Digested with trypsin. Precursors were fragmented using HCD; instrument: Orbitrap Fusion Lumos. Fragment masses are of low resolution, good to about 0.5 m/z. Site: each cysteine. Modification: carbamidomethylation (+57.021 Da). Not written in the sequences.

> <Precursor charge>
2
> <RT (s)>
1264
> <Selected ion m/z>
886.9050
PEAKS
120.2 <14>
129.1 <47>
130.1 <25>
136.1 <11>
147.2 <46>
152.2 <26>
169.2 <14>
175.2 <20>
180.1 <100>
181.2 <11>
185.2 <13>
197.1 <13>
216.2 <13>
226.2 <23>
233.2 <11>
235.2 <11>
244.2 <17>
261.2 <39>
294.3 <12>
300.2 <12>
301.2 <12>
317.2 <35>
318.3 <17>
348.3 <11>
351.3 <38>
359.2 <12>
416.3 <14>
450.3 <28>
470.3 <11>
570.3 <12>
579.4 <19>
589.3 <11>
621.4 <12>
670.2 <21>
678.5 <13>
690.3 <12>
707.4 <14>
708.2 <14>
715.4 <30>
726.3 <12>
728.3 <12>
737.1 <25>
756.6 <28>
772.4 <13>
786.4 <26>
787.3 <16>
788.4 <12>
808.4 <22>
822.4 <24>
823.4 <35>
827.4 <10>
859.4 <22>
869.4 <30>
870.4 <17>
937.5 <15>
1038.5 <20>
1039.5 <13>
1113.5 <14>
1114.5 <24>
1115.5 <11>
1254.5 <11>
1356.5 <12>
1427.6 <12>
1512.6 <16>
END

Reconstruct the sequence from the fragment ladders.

The precursor ion at m/z 886.9050 carries charge 2+, so its neutral mass is 1771.795 Da.

In the y series, reading runs from the C-terminus and begins at water plus a proton (19.018):
y1 147.2: +128.2 = K/Q
y2 294.3: +147.1 = F
y3 351.3: +57.0 = G
y4 450.3: +99.0 = V
y5 579.4: +129.1 = E
y6 707.4: +128.0 = K/Q
y7 808.4: +101.0 = T
y8 937.5: +129.1 = E
y9 1038.5: +101.0 = T
y11 1254.5: +216.0 = a gap that could be D + T, or E + S
y ion 1512.6: +258.1 = maybe E + E
MH+ minus the last y ion: 260.2 = a gap that could be E + M, or F + L/I, or L/I + M(+15.99), or P + Y

Series: b; read from: N-terminus; start: a proton (1.007):
b2 261.2: +260.2 = a gap that could be E + M, or F + L/I, or L/I + M(+15.99), or P + Y
b3 348.3: +87.1 = S

The complement of y 1254.5 lies 171.0 from b 348.3: a gap that could be G + N

So far the sequence reads [gap 260.2]S[gap 171.0][gap 216.0]TET(K/Q)EVGF(K/Q), with masses in place of the unread parts.

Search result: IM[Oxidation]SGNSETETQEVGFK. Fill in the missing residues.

260.2 = IM[Oxidation] (calculated 260.119)
171.0 = GN (calculated 171.064)
216.0 = SE (calculated 216.075)
Calculated mass 1771.793 Da; observed 1771.795 Da.

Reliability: confident, 99%
Peak labels: [(120.2, "imm F"), (129.1, "y1-H2O"), (147.2, "y1"), (233.2, "a2"), (261.2, "b2"), (294.3, "y2"), (348.3, "b3"), (351.3, "y3"), (450.3, "y4"), (579.4, "y5"), (589.3, "b6-NH3"), (690.3, "y6-NH3"), (707.4, "y6"), (808.4, "y7"), (937.5, "y8"), (1038.5, "y9"), (1039.5, "y9 iso1"), (1254.5, "y11"), (1512.6, "y14")]